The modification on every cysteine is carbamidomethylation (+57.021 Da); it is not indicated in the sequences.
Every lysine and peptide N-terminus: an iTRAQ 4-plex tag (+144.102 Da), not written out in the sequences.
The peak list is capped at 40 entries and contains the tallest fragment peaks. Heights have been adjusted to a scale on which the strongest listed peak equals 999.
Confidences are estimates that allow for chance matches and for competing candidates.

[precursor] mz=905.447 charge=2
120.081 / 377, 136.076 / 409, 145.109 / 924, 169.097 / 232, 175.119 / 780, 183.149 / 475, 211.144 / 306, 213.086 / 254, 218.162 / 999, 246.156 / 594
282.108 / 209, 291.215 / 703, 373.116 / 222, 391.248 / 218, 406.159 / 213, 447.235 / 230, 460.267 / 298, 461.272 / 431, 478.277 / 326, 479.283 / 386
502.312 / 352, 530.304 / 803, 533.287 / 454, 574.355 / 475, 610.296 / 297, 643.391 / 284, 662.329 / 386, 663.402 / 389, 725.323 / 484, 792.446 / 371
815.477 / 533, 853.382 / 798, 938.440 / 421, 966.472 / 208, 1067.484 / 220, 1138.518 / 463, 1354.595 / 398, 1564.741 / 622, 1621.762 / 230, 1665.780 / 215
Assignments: 175.12 y1 +R, 533.29 y4 +IMN, 662.33 y5 +E, 938.44 y7 +FE, 1067.48 y8 +E, 1138.52 y9 +A, 1354.60 y11 +SE, 1564.74 y13 +PL, 246.16 b1 +T, 218.16 a1, 406.16 internal EFE, 120.08 F immonium, 145.11 whole tag
ID: TPLSEAEFEEIMNR
Confidence: 0.99
PTMs: only the fixed ones
Monoisotopic mass: 1808.8736 Da
Explained intensity: 40%
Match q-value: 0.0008
From protein: Cleavage and polyadenylation specificity factor subunit 6 (Cpsf6, Q6NVF9)
Position in protein: 407-420
Taxon: Mus musculus
Residues whose order the peaks leave open: P2-L3, S4-E5, F8-E9, I11-N13

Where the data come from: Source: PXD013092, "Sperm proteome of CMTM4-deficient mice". Material from Mus musculus was analysed. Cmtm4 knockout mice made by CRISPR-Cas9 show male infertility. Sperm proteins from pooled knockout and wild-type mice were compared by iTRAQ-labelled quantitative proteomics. The sample: material: sperm; itraq mix: Cmtm4 knockout and wild type. Proteins were digested with trypsin. Instrument = Q Exactive.